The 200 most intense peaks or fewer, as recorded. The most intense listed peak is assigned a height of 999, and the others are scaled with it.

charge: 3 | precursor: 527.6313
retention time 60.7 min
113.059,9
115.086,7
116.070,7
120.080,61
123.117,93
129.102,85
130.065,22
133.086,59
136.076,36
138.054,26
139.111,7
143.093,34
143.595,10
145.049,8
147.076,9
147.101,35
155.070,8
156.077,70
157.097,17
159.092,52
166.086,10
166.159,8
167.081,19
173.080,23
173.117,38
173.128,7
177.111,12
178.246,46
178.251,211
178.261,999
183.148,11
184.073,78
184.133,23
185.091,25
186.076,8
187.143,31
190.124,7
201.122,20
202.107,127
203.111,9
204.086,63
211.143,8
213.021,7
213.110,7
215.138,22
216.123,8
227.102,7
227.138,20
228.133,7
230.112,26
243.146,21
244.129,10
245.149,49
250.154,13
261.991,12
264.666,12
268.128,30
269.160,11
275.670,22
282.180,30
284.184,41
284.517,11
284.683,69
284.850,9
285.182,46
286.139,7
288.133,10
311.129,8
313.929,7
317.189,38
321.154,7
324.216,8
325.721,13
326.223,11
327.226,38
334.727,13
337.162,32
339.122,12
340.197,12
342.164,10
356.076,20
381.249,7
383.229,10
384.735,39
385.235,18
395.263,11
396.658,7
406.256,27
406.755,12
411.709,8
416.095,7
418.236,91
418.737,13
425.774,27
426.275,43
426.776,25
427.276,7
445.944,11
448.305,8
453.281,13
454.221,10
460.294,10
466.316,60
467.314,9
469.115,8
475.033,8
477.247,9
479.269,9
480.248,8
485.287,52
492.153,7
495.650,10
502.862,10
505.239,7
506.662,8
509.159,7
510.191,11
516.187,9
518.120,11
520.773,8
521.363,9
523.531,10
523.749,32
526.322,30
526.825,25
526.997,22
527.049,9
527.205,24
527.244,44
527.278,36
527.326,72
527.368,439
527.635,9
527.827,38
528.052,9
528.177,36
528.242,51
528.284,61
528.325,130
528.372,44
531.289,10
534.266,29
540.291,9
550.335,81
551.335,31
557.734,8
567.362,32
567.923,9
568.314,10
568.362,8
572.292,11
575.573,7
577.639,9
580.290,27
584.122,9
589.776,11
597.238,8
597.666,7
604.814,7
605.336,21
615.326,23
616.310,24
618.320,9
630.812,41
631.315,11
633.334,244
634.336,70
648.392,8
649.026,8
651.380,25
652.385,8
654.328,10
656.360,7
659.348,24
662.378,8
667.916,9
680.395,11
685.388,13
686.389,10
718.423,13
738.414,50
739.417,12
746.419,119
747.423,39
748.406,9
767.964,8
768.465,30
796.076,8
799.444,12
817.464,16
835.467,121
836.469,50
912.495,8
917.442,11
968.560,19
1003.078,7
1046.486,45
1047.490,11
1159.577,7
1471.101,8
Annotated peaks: 156.077: y1 | 269.160: y2 | 340.197: y3 | 453.281: y4 | 550.335: y5 | 275.670: y5 2+ | 651.380: y6 | 738.414: y7 | 835.467: y8 | 418.236: y8 2+ | 243.146: b2 | 477.247: b4 | 534.266: b5 | 633.334: b6 | 746.419: b7 | 317.189: y6-H2O 2+ | 615.326: b6-H2O | 616.310: b6-NH3 | 912.495: b9-H2O | 605.336: a6 | 718.423: a7 | 268.128: PST-H2O internal | 282.180: PLA internal | 286.139: PST internal | 383.229: TPLA internal | 395.263: PLAI internal | 120.080: imm F | 418.737: y8 2+ isotope | 551.335: y5 isotope | 634.336: b6 isotope | 652.385: y6 isotope | 739.417: y7 isotope | 747.423: b7 isotope | 836.469: y8 isotope
Proposed peptides:
1. KNSFGVIPSTPLAIH, secure, 99%
Elemental formula: C73H117N19O20; Precursor error: -0.1 ppm; Bonds covered: 12 of 14; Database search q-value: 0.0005; Protein match: AP-2 complex subunit beta (AP2B1, P63010); Precursor neutral mass: 1579.872 Da

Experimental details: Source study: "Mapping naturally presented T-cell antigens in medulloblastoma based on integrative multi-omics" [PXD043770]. Species of origin: Homo sapiens. Experimental condition: material: brain tumor tissue; clinical group: medulloblastoma; extract: HLA class II immunoprecipitation (Tü39 and L243). There was no protease digestion in this experiment. Run on Orbitrap Fusion Lumos, fragmented with HCD.